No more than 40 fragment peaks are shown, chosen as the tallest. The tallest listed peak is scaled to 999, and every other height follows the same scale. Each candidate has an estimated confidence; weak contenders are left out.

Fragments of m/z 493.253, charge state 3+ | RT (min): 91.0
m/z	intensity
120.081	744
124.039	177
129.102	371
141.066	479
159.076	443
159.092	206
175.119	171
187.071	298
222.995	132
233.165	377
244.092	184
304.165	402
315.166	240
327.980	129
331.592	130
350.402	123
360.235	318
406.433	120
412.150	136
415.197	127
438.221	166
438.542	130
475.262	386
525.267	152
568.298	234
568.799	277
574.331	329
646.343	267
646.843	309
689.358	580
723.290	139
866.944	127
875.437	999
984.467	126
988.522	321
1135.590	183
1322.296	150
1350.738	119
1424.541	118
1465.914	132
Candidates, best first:
1) GEGVFLWDVDGKR 99%
Modifications: none
Calculated mass: 1476.7361 Da
Bond coverage: 10 of 12
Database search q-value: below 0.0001
Protein: Ornithine aminotransferase (CHLRE_11g474800v5, A8JFR4)
Position in protein: 69-81
Stretches of unproven order: G1-E2, G11-K12
Fragment assignments:
  875.437 y7
  120.081 Imm-F
  689.358 y6
  159.076 a2
  304.165 internal GVF
  475.262 y4
  574.331 y5
  988.522 y8
  360.235 y3
  646.843 y11^2+ isotope
  187.071 b2
  568.799 y9^2+ isotope
  646.343 y11^2+
  568.298 y9^2+
  159.092 Imm-W
  244.092 b3
  1135.590 y9
  175.119 y1
  438.221 y7^2+
  415.197 internal LWD

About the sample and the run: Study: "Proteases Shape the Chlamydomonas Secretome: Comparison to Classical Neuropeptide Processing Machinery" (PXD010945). Source organism: Chlamydomonas reinhardtii. The sample: material: soluble secretome of mating gametes; extract: SDS-PAGE gel slice, tryptic digest. The protease used was trypsin. Run on Orbitrap Fusion.